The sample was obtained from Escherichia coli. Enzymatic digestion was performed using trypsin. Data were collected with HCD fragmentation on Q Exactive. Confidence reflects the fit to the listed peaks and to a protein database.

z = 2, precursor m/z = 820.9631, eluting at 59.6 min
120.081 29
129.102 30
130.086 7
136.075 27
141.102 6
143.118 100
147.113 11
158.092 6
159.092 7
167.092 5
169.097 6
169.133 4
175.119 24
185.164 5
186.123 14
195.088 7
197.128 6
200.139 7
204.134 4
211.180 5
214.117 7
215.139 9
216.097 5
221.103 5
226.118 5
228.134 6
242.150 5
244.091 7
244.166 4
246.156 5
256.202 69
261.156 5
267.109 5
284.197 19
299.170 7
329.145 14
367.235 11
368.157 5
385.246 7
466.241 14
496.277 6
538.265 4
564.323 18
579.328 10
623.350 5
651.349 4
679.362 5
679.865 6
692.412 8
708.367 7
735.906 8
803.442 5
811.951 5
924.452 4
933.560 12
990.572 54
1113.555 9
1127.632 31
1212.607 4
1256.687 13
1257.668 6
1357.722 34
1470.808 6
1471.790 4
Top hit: (+57.02)-LLTEHGIQLLGYAR - 85%
PTMs: carbamidomethylation on the N-terminus
Calculated monoisotopic mass: 1639.9046 Da
Mass error: +4.3 ppm
Explained intensity: 72%
Backbone bonds with an ion: 11 of 13
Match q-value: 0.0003
Protein match: Probable HTH-type transcriptional regulator LrhA (lrhA, Q8VWE6)
Neutral mass: 1639.912 Da
Order not shown by the fragments: I7-Q8, G11-Y12
Labelled peaks:
120.081 29 ?
129.102 30 ?
130.086 7 ?
136.075 27 imm. Y
141.102 6 ?
143.118 100 a1
147.113 11 ?
158.092 6 y1-NH3
159.092 7 ?
167.092 5 int HG-CO
169.097 6 ?
169.133 4 ?
175.119 24 y1
185.164 5 ?
186.123 14 ?
195.088 7 int HG
197.128 6 int LT-H2O
200.139 7 ?
204.134 4 ?
211.180 5 ?
214.117 7 ?
215.139 9 int LT
216.097 5 ?
221.103 5 ?
226.118 5 ?
228.134 6 ?
242.150 5 int IQ
244.091 7 ?
244.166 4 ?
246.156 5 y2
256.202 69 a2
261.156 5 ?
267.109 5 int EH
284.197 19 b2
299.170 7 int GIQ
329.145 14 ?
367.235 11 b3-H2O
368.157 5 int TEH
385.246 7 b3
466.241 14 y4
496.277 6 b4-H2O
538.265 4 ?
564.323 18 y10 2+
579.328 10 y5
623.350 5 a5
651.349 4 b5
679.362 5 y12 2+
679.865 6 y12 2+ M+1
692.412 8 y6
708.367 7 b6
735.906 8 y13 2+
803.442 5 b7-H2O
811.951 5 precursor-H2O 2+
924.452 4 ?
933.560 12 y8
990.572 54 y9
1113.555 9 ?
1127.632 31 y10
1212.607 4 ?
1256.687 13 y11
1257.668 6 ?
1357.722 34 y12
1470.808 6 y13
1471.790 4 ?